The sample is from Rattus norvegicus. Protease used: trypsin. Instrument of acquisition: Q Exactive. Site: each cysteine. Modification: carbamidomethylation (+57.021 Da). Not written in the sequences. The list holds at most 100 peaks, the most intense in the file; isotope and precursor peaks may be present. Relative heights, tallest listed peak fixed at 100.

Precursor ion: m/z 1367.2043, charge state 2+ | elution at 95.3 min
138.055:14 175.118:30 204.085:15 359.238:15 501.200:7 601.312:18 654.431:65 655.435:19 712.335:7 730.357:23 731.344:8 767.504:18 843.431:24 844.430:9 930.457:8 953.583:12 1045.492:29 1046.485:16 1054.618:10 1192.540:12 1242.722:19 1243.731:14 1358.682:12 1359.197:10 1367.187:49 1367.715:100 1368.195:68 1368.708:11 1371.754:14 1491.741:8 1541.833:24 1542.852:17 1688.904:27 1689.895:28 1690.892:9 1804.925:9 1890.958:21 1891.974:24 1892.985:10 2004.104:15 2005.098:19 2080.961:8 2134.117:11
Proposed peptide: KTFSHELSDFGLESTTGEIPVVAIR
Reliability: near certain
Precursor mass error: -2.9 ppm
Cleavages seen: 14 of 24
Source protein: Protein disulfide-isomerase A3 (Pdia3, P11598)
Organism: Rattus norvegicus
Precursor neutral mass: 2732.394 Da
Order taken from the database: K1-H5, G11-L12, S14-T15, G17-E18, P20-V22, A23-I24
Labelled peaks: 175.118 (y1 +R); 359.238 (y3 +AI); 654.431 (y6 +PVV); 767.504 (y7 +I); 953.583 (y9 +GE); 1054.618 (y10 +T); 1242.722 (y12 +ST); 1371.754 (y13 +E); 1541.833 (y15 +GL); 1688.904 (y16 +F); 1890.958 (y18 +SD); 2004.104 (y19 +L); 601.312 (b5); 730.357 (b6 +E); 843.431 (b7 +L); 930.457 (b8 +S); 1045.492 (b9 +D); 1192.540 (b10 +F); 712.335 (b6-H2O); 1358.682 (parent-NH3 2+); 655.435 (y6 iso1); 844.430 (b7 iso1); 1243.731 (y12 iso1); 1689.895 (y16 iso1); 1690.892 (y16 iso2); 1891.974 (y18 iso1); 1892.985 (y18 iso2); 2005.098 (y19 iso1)